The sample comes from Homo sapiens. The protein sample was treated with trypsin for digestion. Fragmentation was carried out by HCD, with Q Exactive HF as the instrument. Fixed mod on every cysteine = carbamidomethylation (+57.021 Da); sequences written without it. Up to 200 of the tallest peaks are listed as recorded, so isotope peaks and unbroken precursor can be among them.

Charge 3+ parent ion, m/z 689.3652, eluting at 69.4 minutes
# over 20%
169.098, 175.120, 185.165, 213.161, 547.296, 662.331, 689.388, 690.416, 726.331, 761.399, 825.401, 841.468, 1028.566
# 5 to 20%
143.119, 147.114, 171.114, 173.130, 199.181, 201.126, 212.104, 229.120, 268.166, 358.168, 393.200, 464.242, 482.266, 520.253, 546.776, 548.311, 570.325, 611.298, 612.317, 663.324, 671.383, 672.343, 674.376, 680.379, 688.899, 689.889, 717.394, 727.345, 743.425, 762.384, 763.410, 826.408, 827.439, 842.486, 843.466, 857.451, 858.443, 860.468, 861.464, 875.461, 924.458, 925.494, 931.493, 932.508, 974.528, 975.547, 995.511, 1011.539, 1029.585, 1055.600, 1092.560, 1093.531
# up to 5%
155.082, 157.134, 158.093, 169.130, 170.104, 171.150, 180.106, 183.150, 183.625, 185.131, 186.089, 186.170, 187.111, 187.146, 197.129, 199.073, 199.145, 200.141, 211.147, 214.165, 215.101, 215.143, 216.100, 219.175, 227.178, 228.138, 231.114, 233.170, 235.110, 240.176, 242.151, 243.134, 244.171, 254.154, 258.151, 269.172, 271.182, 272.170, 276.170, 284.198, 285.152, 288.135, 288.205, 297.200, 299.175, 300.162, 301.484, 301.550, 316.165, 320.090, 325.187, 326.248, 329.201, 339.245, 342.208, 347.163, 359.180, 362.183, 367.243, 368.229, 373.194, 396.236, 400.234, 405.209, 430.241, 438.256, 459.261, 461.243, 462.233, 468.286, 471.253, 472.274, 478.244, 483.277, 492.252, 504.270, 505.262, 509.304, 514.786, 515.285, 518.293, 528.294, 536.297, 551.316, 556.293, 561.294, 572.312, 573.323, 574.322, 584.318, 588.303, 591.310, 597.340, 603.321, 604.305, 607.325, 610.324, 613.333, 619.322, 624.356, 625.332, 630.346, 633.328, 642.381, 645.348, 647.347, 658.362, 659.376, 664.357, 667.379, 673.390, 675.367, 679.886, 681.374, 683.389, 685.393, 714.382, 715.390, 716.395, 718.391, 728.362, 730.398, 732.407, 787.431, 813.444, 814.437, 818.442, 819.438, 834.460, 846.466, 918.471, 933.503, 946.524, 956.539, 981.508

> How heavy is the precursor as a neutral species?
Result 2065.074 Da; calc: (m/z − 1.00728) × 3.

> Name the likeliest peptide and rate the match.
VILQ(deam)DFTGVPAVVDFAAM(ox)R (high, 95%)

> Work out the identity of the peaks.
y(1) 175.120, y(3) 393.200, y(5) 611.298, y(6) 726.331, y(7) 825.401, y(8) 924.458, y(9) 995.511, y(10) 1092.560, y(10)++ 546.776, y(13)++ 675.367, b(2) 213.161, b(3) 326.248, b(5) 570.325, b(6) 717.394, b(7) 818.442, b(8) 875.461, b(9) 974.528, y(1)-NH3 158.093, y(4)-CH4SO 400.234, y(6)-CH4SO 662.331, y(7)-CH4SO 761.399, y(8)-CH4SO 860.468, y(10)-CH4SO 1028.566, y(10)-CH4SO++ 514.786, y(17)-H2O++ 918.471, b(4)-NH3 438.256, b(8)-H2O 857.451, b(8)-NH3 858.443, a(2) 185.165, a(6) 689.388, int GVP 254.154, int VPA 268.166, int GVPA 325.187, int VVDF 461.243, int ILQ(deam)D 471.253, int PAVVD 482.266, a(2) isotope 186.170, b(2) isotope 214.165, int VPA isotope 269.172, y(10)-CH4SO++ isotope 515.285, b(6) isotope 718.391, y(7) isotope 826.408, y(8)-CH4SO isotope 861.464

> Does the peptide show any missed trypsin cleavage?
There are none.